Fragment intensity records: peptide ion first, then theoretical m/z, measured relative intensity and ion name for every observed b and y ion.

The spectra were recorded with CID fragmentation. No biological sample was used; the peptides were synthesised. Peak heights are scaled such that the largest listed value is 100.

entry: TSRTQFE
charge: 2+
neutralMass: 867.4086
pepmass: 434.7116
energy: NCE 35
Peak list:
148.060[39] [y1+]
189.087[7] [b2+]
223.622[3] [b4++]
287.651[5] [b5++]
295.129[77] [y2+]
345.188[13] [b3+]
361.185[36] [b6++]
384.188[3] [y6++]
423.187[57] [y3+]
446.236[4] [b4+]
524.235[8] [y4+]
574.294[81] [b5+]
680.336[21] [y5+]
721.363[100] [b6+]
767.368[3] [y6+]

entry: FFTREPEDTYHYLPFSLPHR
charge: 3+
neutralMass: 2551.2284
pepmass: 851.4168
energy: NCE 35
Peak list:
261.661[1] [y4++]
295.144[1] [b2+]
305.177[1] [y5++]
396.192[5] [b3+]
409.231[11] [y3+]
427.238[2] [y7++]
454.219[2] [b7++]
483.780[2] [y8++]
511.733[2] [b8++]
522.315[3] [y4+]
552.293[2] [b4+]
562.256[2] [b9++]
565.311[6] [y9++]
609.347[7] [y5+]
633.841[12] [y10++]
643.788[5] [b10++]
681.336[12] [b5+]
712.318[100] [b11++]
715.372[11] [y11++]
756.415[17] [y6+]
765.896[28] [y12++]
778.388[13] [b6+]
793.849[87] [b12++]
823.410[31] [y13++]
853.468[4] [y7+]
887.931[3] [y14++]
898.918[10] [b14++]
907.431[9] [b7+]
936.457[11] [y15++]
966.552[46] [y8+]
972.452[5] [b15++]
1000.979[3] [y16++]
1015.968[3] [b16++]
1022.458[28] [b8+]
1072.510[8] [b17++]
1079.029[3] [y17++]
1121.036[4] [b18++]
1123.505[9] [b9+]
1129.615[29] [y9+]
1189.566[10] [b19++]
1203.087[2] [y19++]
1266.674[6] [y10+]
1286.569[26] [b10+]
1423.628[2] [b11+]
1429.738[4] [y11+]
1586.691[1] [b12+]
1699.775[2] [b13+]

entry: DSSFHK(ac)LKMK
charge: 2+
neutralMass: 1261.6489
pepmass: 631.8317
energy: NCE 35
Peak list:
278.153[12] [y2+]
290.098[2] [b3+]
345.223[2] [y5++]
406.248[10] [y3+]
413.752[8] [y6++]
487.286[14] [y7++]
493.259[2] [b8++]
519.332[15] [y4+]
530.802[23] [y8++]
558.779[24] [b9++]
574.226[100] [b5+]
689.438[20] [y5+]
744.331[17] [b6+]
826.497[24] [y6+]
857.415[31] [b7+]
973.565[6] [y7+]
985.510[16] [b8+]
1060.597[2] [y8+]
1116.551[17] [b9+]

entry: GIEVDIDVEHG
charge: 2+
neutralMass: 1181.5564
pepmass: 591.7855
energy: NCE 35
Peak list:
171.113[3] [b2+]
213.098[4] [y2+]
278.622[2] [y5++]
300.155[22] [b3+]
342.141[6] [y3+]
392.677[5] [y7++]
399.224[18] [b4+]
441.209[13] [y4+]
442.211[3] [y8++]
506.733[10] [y9++]
514.251[22] [b5+]
554.269[70] [b10++]
556.236[46] [y5+]
563.275[20] [y10++]
627.335[10] [b6+]
669.320[32] [y6+]
742.362[10] [b7+]
784.347[100] [y7+]
841.430[5] [b8+]
883.416[41] [y8+]
970.473[3] [b9+]
1012.458[10] [y9+]

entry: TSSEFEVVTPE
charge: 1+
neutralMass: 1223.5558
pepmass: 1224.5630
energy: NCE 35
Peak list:
544.298[2] [y5+]
552.230[1] [b5+]
673.340[6] [y6+]
681.273[2] [b6+]
780.341[16] [b7+]
879.409[41] [b8+]
980.457[100] [b9+]
1077.510[5] [b10+]

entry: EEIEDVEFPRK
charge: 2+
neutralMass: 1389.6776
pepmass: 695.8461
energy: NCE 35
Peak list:
259.092[11] [b2+]
372.177[4] [b3+]
388.227[7] [y6++]
400.267[54] [y3+]
445.740[11] [y7++]
501.219[11] [b4+]
510.261[11] [y8++]
547.335[100] [y4+]
566.803[89] [y9++]
616.246[14] [b5+]
622.793[7] [b10++]
631.325[25] [y10++]
676.378[79] [y5+]
715.314[11] [b6+]
775.446[54] [y6+]
844.357[21] [b7+]
890.473[57] [y7+]
991.425[11] [b8+]
1019.516[54] [y8+]
1132.600[21] [y9+]
1244.579[11] [b10+]